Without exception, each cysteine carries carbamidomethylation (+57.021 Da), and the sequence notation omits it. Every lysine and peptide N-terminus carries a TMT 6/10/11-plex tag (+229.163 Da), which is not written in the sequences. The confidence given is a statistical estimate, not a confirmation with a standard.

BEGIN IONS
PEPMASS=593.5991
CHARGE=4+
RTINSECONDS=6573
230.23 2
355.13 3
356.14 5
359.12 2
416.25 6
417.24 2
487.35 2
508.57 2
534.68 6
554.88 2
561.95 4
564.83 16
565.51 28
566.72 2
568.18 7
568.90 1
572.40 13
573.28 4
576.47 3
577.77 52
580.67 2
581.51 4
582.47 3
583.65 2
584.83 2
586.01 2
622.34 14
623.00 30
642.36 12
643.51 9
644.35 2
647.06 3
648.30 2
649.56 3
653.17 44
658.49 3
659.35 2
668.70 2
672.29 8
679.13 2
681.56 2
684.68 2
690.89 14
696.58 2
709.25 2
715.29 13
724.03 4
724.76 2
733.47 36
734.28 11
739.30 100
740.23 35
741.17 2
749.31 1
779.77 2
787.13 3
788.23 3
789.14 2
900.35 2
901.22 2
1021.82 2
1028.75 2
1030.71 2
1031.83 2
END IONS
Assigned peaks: 416.25 is y3, 642.36 is y5, 572.40 is y10(3+), 658.49 is b4, 577.77 is b9(3+), 653.17 is b11(3+), 690.89 is b12(3+), 733.47 is b13(3+), 564.83 is y7(2+) or b6(2+), 622.34 is y8(2+) or b7(2+)
Sequence: EAVEKLDKEPEIQR
Conf.: 0.99
Mods: only the fixed ones
Formula: C96[13C]12H182N23[15N]3O32
Bond coverage: 5 of 13
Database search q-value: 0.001
Organism: Rattus norvegicus
Observed mass: 2370.367 Da

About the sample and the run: Sample species: Rattus norvegicus. Sample conditions: strain: Han Wistar (RjHan:WI); time: 12 weeks on diet; diet: CDAA and CSAA animals mixed in one TMT plex. Enzyme: trypsin. Instrument = Orbitrap Fusion Lumos; fragmentation = CID. Fragment tolerance: 0.5 m/z.